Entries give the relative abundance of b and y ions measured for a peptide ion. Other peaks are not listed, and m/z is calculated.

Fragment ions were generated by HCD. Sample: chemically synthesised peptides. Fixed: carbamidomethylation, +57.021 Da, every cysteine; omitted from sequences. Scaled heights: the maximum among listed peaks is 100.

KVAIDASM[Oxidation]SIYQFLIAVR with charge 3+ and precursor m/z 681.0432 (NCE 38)
m/z 175.119; ab 63; ann y1
m/z 228.171; ab 4; ann b2
m/z 274.187; ab 16; ann y2
m/z 299.208; ab 10; ann b3
m/z 345.224; ab 37; ann y3
m/z 412.292; ab 16; ann b4
m/z 458.309; ab 59; ann y4
m/z 527.319; ab 14; ann b5
m/z 571.393; ab 53; ann y5
m/z 598.356; ab 13; ann b6
m/z 685.388; ab 13; ann b7
m/z 718.461; ab 92; ann y6
m/z 832.423; ab 13; ann b8
m/z 846.520; ab 58; ann y7
m/z 919.455; ab 30; ann b9
m/z 1009.583; ab 100; ann y8
m/z 1032.539; ab 13; ann b10
m/z 1209.699; ab 5; ann y10

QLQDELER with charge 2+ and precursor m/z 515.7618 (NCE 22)
m/z 175.119; ab 23; ann y1
m/z 242.150; ab 29; ann b2
m/z 304.162; ab 43; ann y2
m/z 370.208; ab 7; ann b3
m/z 395.190; ab 44; ann y6²⁺
m/z 417.246; ab 52; ann y3
m/z 451.733; ab 5; ann y7²⁺
m/z 485.235; ab 2; ann b4
m/z 546.288; ab 31; ann y4
m/z 614.278; ab 1; ann b5
m/z 661.315; ab 100; ann y5
m/z 727.362; ab 1; ann b6
m/z 789.374; ab 69; ann y6
m/z 856.405; ab 1; ann b7
m/z 902.458; ab 7; ann y7

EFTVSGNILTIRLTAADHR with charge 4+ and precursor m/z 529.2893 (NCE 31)
m/z 175.119; ab 22; ann y1
m/z 277.118; ab 7; ann b2
m/z 312.178; ab 100; ann y2
m/z 385.219; ab 2; ann y10³⁺
m/z 470.260; ab 3; ann y8²⁺
m/z 526.802; ab 14; ann y9²⁺
m/z 569.279; ab 7; ann y5
m/z 577.325; ab 85; ann y10²⁺
m/z 633.867; ab 88; ann y11²⁺
m/z 690.410; ab 12; ann y12²⁺
m/z 747.431; ab 13; ann y13²⁺
m/z 775.942; ab 13; ann y14²⁺
m/z 819.458; ab 38; ann y15²⁺

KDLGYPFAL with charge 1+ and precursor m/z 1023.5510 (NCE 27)
m/z 203.139; ab 1; ann y2
m/z 244.129; ab 11; ann b2
m/z 350.207; ab 3; ann y3
m/z 357.213; ab 5; ann b3
m/z 414.235; ab 3; ann b4
m/z 447.260; ab 49; ann y4
m/z 577.298; ab 100; ann b5
m/z 610.324; ab 11; ann y5
m/z 667.345; ab 2; ann y6
m/z 674.351; ab 6; ann b6
m/z 780.429; ab 4; ann y7
m/z 821.419; ab 20; ann b7
m/z 892.456; ab 34; ann b8
m/z 895.456; ab 1; ann y8